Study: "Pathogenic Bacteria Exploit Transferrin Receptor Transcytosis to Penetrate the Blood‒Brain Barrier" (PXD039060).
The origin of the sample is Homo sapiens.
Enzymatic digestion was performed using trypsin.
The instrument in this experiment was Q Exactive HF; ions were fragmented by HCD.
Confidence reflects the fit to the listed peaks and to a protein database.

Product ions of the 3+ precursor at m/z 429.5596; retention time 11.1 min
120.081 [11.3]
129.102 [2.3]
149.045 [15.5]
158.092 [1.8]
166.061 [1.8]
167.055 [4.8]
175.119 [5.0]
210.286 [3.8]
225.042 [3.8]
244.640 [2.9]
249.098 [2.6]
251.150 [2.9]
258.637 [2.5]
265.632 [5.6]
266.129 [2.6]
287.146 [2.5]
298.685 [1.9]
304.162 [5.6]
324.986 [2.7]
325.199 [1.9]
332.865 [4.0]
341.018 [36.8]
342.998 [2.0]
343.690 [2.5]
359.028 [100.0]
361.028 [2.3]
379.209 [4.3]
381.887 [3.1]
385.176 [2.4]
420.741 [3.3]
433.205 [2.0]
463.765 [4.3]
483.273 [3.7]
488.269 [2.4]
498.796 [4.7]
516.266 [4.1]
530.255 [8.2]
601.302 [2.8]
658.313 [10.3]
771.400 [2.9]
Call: LHQHLGAPEER
Posterior probability: 0.99
Modifications: none; Monoisotopic mass: 1285.6527 Da; Bonds covered: 9 of 10; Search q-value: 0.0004; Protein: Myoferlin (MYOF, Q9NZM1); Location: 1716-1726; Protein's organism: Homo sapiens; Precursor neutral mass: 1285.657 Da; Termini: one end was not made by the enzyme; Order not shown by the fragments: L1-H2
Fragment assignments: y1-NH3+ = 158.092 | y1+ = 175.119 | b2+ = 251.150 | b4++ = 258.637 | y4++ = 265.632 | y2+ = 304.162 | b6++ = 343.690 | b3+ = 379.209 | y3+ = 433.205 | a4+ = 488.269 | b4+ = 516.266 | y4+ = 530.255 | y6+ = 658.313 | y7+ = 771.400